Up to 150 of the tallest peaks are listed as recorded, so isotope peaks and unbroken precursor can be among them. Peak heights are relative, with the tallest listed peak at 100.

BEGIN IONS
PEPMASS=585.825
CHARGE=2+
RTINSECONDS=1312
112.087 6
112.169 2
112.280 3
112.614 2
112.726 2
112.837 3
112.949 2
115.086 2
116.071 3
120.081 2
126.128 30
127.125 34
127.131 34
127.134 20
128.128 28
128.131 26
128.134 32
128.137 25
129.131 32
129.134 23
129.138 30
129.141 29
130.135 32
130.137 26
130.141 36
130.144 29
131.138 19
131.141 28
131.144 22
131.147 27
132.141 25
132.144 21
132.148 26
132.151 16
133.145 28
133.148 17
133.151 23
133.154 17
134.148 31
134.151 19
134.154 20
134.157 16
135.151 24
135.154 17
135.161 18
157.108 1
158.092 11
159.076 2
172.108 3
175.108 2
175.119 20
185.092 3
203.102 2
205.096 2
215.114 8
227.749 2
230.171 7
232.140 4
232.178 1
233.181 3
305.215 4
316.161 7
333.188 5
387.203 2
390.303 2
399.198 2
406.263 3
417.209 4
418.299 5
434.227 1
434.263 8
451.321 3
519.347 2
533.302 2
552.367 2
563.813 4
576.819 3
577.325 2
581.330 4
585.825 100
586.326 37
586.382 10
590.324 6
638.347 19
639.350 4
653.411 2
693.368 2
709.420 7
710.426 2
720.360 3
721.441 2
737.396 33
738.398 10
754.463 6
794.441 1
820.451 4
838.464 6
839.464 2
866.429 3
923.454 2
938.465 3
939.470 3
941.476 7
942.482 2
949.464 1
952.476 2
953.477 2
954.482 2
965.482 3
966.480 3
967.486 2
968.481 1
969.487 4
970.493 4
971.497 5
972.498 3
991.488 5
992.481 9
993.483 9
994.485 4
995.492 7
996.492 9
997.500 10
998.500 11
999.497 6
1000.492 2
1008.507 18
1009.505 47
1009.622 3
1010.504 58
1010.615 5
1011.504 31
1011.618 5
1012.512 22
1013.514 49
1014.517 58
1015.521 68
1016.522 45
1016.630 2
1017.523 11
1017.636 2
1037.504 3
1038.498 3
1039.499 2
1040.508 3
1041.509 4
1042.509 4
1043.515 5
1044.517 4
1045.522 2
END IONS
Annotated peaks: [(175.119, "y1 +R"), (232.140, "y2 +G"), (333.188, "y3 +T"), (434.227, "y4 +T"), (533.302, "y5 +V"), (590.324, "y6 +G"), (737.396, "y7 +F"), (434.263, "b1 +(+304.21)-E"), (581.330, "b2 +F"), (638.347, "b3 +G"), (838.464, "b5 +VT"), (157.108, "y1-H2O"), (158.092, "y1-NH3"), (215.114, "y2-NH3"), (316.161, "y3-NH3"), (417.209, "y4-NH3"), (720.360, "y7-NH3"), (820.451, "b5-H2O"), (406.263, "a1"), (576.819, "parent-H2O²⁺"), (585.825, "parent²⁺"), (112.087, "imm(R-NH3)"), (120.081, "imm(F)"), (305.215, "tag ion"), (126.128, "reporter ion"), (127.125, "reporter ion"), (127.131, "reporter ion"), (127.134, "reporter ion"), (128.128, "reporter ion"), (128.131, "reporter ion"), (128.134, "reporter ion"), (128.137, "reporter ion"), (129.131, "reporter ion"), (129.134, "reporter ion"), (129.138, "reporter ion"), (129.141, "reporter ion"), (130.135, "reporter ion"), (130.137, "reporter ion"), (130.141, "reporter ion"), (130.144, "reporter ion"), (131.138, "reporter ion"), (131.141, "reporter ion"), (131.144, "reporter ion"), (131.147, "reporter ion"), (132.141, "reporter ion"), (132.144, "reporter ion"), (132.148, "reporter ion"), (132.151, "reporter ion"), (133.145, "reporter ion"), (133.148, "reporter ion"), (133.151, "reporter ion"), (133.154, "reporter ion"), (134.148, "reporter ion"), (134.151, "reporter ion"), (134.154, "reporter ion"), (134.157, "reporter ion"), (135.151, "reporter ion"), (135.154, "reporter ion"), (135.161, "reporter ion"), (577.325, "parent-H2O²⁺ M+1"), (586.326, "parent²⁺ M+1"), (639.350, "b3 M+1"), (738.398, "y7 M+1"), (839.464, "b5 M+1")]
Candidates:
1. (+304.21)-EFGVTTGR - 99%
Mods: a TMTpro tag on the N-terminus
Chemical formula: C45[13C]7H84N12[15N]2O16
Calculated monoisotopic mass: 1169.6365 Da
Cleavages seen: 7 of 7
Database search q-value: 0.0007
Protein match: Adenylosuccinate synthetase isozyme 2 (ADSS2, P30520)
Position in protein: 327-334
Taxon: Homo sapiens
Precursor neutral mass: 1169.635 Da

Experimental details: Organism: Homo sapiens. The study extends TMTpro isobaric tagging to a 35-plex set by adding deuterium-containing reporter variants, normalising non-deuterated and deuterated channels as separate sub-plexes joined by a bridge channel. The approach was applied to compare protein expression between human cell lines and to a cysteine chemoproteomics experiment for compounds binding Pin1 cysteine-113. Sample conditions: material: cells. Proteins were proteolysed with trypsin. Acquired with HCD fragmentation.